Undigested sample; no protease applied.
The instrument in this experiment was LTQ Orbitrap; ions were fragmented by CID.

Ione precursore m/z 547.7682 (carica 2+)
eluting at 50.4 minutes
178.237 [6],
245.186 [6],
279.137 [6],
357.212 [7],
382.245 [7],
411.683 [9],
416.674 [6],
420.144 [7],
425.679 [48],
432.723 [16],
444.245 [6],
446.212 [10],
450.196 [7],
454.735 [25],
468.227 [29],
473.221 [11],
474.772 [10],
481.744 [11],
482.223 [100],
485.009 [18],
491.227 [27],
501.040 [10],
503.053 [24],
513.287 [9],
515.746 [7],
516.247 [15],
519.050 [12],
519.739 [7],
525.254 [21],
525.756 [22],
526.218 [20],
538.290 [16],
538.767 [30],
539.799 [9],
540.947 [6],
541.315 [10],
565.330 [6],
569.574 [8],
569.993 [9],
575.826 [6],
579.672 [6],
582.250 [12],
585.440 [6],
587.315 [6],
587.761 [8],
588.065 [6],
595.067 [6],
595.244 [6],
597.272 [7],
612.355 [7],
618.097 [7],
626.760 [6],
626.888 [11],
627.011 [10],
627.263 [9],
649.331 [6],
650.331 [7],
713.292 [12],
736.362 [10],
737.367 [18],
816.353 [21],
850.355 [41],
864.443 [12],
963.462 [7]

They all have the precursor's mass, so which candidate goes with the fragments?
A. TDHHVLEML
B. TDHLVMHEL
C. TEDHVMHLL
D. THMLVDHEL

The answer is C.

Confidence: 0.99
Assigned peaks: 245.186: y2 | 382.245: y3 | 416.674: b7-H2O++ | 425.679: b7++ | 432.723: y7++ | 473.221: b8-H2O++ | 482.223: b8++ | 513.287: y4 | 538.767: precursor-H2O++ | 582.250: b5 | 612.355: y5 | 713.292: b6 | 850.355: b7 | 864.443: y7